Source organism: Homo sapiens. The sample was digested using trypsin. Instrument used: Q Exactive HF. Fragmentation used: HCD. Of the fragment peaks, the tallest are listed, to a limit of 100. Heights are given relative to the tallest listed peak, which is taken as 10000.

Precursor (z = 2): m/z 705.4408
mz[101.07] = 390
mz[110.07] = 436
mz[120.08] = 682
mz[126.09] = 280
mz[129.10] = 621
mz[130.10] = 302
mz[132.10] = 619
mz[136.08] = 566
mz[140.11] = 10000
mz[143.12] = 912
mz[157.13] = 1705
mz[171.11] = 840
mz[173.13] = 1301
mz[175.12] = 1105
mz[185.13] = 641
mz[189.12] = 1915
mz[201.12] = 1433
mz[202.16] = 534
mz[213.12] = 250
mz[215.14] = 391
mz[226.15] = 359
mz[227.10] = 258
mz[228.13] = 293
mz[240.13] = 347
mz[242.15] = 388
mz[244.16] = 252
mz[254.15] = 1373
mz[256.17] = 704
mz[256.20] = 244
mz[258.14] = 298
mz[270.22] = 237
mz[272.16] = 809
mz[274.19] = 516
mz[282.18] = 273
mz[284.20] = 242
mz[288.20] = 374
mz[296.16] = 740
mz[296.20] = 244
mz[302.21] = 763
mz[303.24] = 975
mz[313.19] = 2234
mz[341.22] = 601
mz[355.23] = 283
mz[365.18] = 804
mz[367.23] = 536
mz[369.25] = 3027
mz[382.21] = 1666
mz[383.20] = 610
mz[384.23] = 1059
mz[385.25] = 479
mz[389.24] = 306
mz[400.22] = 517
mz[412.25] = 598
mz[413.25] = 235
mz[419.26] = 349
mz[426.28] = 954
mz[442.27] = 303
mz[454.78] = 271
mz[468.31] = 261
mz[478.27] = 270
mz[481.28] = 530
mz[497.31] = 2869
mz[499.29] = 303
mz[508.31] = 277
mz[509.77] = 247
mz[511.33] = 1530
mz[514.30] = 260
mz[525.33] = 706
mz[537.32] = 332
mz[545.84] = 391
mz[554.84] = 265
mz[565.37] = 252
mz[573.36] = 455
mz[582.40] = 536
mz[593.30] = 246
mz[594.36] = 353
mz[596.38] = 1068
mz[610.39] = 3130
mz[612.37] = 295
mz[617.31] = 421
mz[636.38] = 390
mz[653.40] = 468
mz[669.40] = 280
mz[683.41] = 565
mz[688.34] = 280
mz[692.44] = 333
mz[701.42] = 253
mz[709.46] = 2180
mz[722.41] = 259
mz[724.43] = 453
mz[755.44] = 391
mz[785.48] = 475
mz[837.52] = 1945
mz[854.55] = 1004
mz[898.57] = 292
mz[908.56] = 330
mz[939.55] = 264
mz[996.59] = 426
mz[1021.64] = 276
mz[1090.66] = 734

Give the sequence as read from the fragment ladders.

Since the precursor at m/z 705.4408 has charge 2+, its neutral mass is 1408.867 Da.

The y series goes from the C-terminus, and its starting value is water plus a proton (19.018):
y1 132.10: +113.08 = L/I
y2 189.12: +57.02 = G
y3 302.21: +113.09 = L/I
y4 389.24: +87.03 = S
y? 573.36: +184.12 = possibly A + L/I
y? 701.42: +128.06 = Q
Difference between MH+ and the last y ion: 708.45 = a gap (residues unknown)

The b ladder begins at 1.007 (a proton) and is read from the N-terminus:
b2 185.13: +184.12 = possibly A + L/I
b? 369.25: +184.12 = possibly A + L/I
b? 497.31: +128.06 = Q
b? 610.39: +113.08 = L/I
b? 709.46: +99.07 = V
b? 837.52: +128.06 = Q
b? 1021.64: +184.12 = possibly A + L/I

The steps fix <184.12><184.12>QLVQ<184.12>SLGL, where a mass stands for residues that they leave open. L stands for leucine or isoleucine, which have the same mass.

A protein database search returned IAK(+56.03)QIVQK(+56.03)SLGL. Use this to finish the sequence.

- IA: calculated 184.121, observed 184.12
- K(+56.03): calculated 184.121, observed 184.12
- K(+56.03): calculated 184.121, observed 184.12
Total: 1408.865 Da calculated, 1408.867 Da from the precursor.

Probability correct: 90%
What each peak is:
m/z 132.10: y1 +L
m/z 189.12: y2 +G
m/z 302.21: y3 +L
m/z 389.24: y4 +S
m/z 573.36: y5 +K(+56.03)
m/z 701.42: y6 +Q
m/z 185.13: b2 +IA
m/z 369.25: b3 +K(+56.03)
m/z 497.31: b4 +Q
m/z 610.39: b5 +I
m/z 709.46: b6 +V
m/z 355.23: b6(2+)
m/z 837.52: b7 +Q
m/z 419.26: b7(2+)
m/z 1021.64: b8 +K(+56.03)
m/z 511.33: b8(2+)
m/z 554.84: b9(2+) +S
m/z 171.11: y2-18
m/z 284.20: y3-18
m/z 683.41: y6-18
m/z 692.44: b6-17
m/z 1090.66: b9-18
m/z 545.84: b9-18(2+)
m/z 157.13: a2
m/z 582.40: a5
m/z 240.13: SLG-18 internal
m/z 258.14: SLG internal
m/z 341.22: QIV internal
m/z 367.23: K(+56.03)SL-18 internal
m/z 382.21: QK(+56.03)S-18 internal
m/z 384.23: AK(+56.03)Q internal
m/z 385.25: K(+56.03)SL internal
m/z 400.22: QK(+56.03)S internal
m/z 412.25: VQK(+56.03) internal
m/z 426.28: K(+56.03)QI internal
m/z 442.27: K(+56.03)SLG internal
m/z 499.29: VQK(+56.03)S internal
m/z 101.07: immonium Q